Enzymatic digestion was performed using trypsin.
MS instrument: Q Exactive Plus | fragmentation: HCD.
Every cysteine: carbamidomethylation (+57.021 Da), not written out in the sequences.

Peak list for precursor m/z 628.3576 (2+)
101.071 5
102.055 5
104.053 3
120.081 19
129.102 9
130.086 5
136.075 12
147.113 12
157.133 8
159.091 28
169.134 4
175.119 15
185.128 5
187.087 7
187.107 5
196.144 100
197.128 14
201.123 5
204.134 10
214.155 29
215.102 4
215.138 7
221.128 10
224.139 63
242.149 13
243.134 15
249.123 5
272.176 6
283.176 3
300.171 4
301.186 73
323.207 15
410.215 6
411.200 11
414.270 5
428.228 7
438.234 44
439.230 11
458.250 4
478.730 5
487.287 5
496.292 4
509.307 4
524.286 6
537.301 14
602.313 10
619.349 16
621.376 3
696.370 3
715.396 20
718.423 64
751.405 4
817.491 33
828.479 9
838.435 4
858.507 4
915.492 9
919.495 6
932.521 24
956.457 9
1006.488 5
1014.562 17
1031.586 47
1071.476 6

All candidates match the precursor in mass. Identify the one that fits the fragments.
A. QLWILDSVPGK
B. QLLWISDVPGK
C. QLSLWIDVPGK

Select A (QLWILDSVPGK). For the b and y ions, the match counts are 10 for A, 7 for B and 5 for C.

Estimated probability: 99%
Fragment ions: {"y1": 147.113, "y2": 204.134, "y3": 301.186, "y5": 487.287, "y6": 602.313, "y7": 715.396, "y8": 828.479, "y9": 1014.562, "b2": 242.149, "b3": 428.228, "y1-H2O": 129.102, "y1-NH3": 130.086, "y2-NH3": 187.107, "y3-H2O": 283.176, "b2-H2O": 224.139, "b3-H2O": 410.215, "b3-NH3": 411.200, "b4-NH3": 524.286, "b6-H2O": 751.405, "a1": 101.071, "a2": 214.155, "p-H2O++": 619.349, "W immonium": 159.091}